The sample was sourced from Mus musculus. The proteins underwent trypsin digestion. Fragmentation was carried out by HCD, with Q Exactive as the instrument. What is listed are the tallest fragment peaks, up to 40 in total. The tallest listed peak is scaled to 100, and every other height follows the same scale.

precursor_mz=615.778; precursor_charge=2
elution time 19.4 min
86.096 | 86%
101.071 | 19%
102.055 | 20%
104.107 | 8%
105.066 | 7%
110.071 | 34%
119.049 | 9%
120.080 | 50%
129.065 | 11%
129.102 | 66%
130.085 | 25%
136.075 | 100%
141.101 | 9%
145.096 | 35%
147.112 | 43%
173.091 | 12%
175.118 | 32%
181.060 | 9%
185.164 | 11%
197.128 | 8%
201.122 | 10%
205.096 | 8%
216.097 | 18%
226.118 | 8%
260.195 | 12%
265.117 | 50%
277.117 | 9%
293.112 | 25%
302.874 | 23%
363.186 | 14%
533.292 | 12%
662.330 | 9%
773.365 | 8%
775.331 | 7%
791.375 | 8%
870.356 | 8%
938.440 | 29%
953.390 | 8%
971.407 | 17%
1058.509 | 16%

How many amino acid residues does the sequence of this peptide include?
A total of 10 residues.

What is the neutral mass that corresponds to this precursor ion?
Using (m/z − 1.00728) × 2, the mass is 1229.541 Da.

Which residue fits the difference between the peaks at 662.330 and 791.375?
The match is glutamate (E): gap 129.045, residue mass 129.043.

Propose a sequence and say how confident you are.
YEFEQ(deam)GLSEK (firm, 99%)

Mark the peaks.
86.096 = immonium L/I; 102.055 = immonium E; 120.080 = immonium F; 129.102 = y1-H2O; 130.085 = y1-NH3; 136.075 = immonium Y; 147.112 = y1; 201.122 = int(LS); 265.117 = a2; 277.117 = int(EF); 293.112 = b2; 363.186 = y3; 533.292 = y5; 662.330 = y6; 773.365 = y7-H2O; 791.375 = y7; 938.440 = y8

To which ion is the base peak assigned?
The peak at m/z 136.075 comes from immonium Y, that is, the immonium ion of tyrosine.

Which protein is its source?
MICOS complex subunit Mic60 (Immt, Q8CAQ8), residues 506 to 515.

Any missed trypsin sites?
No, none.